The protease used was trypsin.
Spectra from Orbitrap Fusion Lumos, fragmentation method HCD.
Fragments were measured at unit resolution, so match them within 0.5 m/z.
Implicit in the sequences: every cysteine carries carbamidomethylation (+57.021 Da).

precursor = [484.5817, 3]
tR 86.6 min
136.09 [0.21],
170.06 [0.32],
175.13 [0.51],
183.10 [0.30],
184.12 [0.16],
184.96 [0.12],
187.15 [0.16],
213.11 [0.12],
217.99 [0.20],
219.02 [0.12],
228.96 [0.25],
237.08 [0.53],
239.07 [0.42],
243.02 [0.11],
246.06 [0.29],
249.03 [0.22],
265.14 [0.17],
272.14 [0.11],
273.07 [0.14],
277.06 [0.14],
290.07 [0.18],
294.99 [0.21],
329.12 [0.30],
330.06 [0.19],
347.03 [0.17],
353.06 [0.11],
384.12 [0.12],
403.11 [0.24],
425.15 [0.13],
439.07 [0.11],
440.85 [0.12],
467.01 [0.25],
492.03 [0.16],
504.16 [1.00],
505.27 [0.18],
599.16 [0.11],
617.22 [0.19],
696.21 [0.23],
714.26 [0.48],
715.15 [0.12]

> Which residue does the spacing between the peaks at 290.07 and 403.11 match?
Gap: 113.04 | Match: leucine or isoleucine (L/I) | Residue mass: 113.08

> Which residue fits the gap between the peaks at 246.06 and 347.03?
The separation is 100.97, consistent with threonine (T) at residue mass 101.05.

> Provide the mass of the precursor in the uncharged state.
Evaluating 3 × (m/z − 1.00728) gives 1450.723 Da.

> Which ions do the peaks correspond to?
* 136.09 = immonium Y
* 175.13 = y1
* 217.99 = a2
* 228.96 = b2-NH3
* 246.06 = b2
* 273.07 = y2-NH3
* 290.07 = y2
* 329.12 = b3-H2O
* 347.03 = b3
* 403.11 = y3
* 504.16 = y4
* 505.27 = y4 isotope
* 617.22 = y5
* 714.26 = y6
* 715.15 = y6 isotope

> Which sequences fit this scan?
* NMTYIDPLTLDR, probability 99%

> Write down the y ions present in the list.
y1, y2, y3, y4, y5 and y6.